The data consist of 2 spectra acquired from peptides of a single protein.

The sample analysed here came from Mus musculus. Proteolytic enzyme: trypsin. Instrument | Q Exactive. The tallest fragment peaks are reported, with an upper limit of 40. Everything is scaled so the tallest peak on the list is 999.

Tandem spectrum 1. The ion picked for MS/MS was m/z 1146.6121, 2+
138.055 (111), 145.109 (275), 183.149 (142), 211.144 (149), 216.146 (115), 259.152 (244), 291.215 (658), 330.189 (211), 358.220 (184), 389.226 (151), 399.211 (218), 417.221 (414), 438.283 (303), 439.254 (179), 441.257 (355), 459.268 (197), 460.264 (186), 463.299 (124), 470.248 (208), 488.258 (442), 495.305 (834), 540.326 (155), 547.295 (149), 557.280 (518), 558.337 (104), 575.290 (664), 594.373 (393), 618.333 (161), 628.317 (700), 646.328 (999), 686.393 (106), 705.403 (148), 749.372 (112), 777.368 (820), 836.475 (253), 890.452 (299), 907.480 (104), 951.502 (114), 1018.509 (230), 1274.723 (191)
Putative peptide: (+144.10)-AGGSASAMLQPLLDNQVGFK(+144.10)
Match confidence: near certain, 99%
Peak assignments: 291.215 y(1), 438.283 y(2), 495.305 y(3), 594.373 y(4), 836.475 y(6), 951.502 y(7), 1274.723 y(10), 216.146 b(1), 330.189 b(3), 417.221 b(4), 488.258 b(5), 575.290 b(6), 646.328 b(7), 777.368 b(8), 890.452 b(9), 1018.509 b(10), 705.403 y(5)-17, 399.211 b(4)-18, 470.248 b(5)-18, 557.280 b(6)-18, 628.317 b(7)-18, 389.226 a(4), 460.264 a(5), 547.295 a(6), 618.333 a(7), 749.372 a(8), 183.149 int(PL-28), 211.144 int(PL), 439.254 int(PLLD), 145.109 intact tag

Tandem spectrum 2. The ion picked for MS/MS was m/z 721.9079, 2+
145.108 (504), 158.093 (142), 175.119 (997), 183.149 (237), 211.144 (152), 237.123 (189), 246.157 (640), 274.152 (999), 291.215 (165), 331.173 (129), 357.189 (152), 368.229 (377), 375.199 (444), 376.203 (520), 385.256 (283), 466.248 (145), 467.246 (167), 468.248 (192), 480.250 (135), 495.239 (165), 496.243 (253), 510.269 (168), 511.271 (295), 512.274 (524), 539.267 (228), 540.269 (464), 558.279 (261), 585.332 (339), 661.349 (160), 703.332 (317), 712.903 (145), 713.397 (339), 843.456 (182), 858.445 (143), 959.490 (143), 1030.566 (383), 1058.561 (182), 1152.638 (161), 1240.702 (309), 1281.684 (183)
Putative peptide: (+144.10)-EGIREETVPLR
Match confidence: near certain, 99%
Peak assignments: 175.119 y(1), 385.256 y(3), 843.456 y(7), 585.332 y(10)^2, 274.152 b(1), 331.173 b(2), 858.445 b(6), 959.490 b(7), 480.250 b(7)^2, 1058.561 b(8), 158.093 y(1)-17, 368.229 y(3)-17, 1152.638 y(10)-17, 246.157 a(1), 1030.566 a(8), 712.903 prec-18^2, 713.397 prec-17^2, 183.149 int(PL-28), 211.144 int(PL), 145.108 intact tag

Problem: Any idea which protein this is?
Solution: Proteasome subunit beta type-1 (Psmb1, O09061).

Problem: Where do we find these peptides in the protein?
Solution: AGGSASAMLQPLLDNQVGFK (164-183), EGIREETVPLR (228-238).

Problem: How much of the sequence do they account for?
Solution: The sequence coverage is 31 of 240 residues, equal to 13%.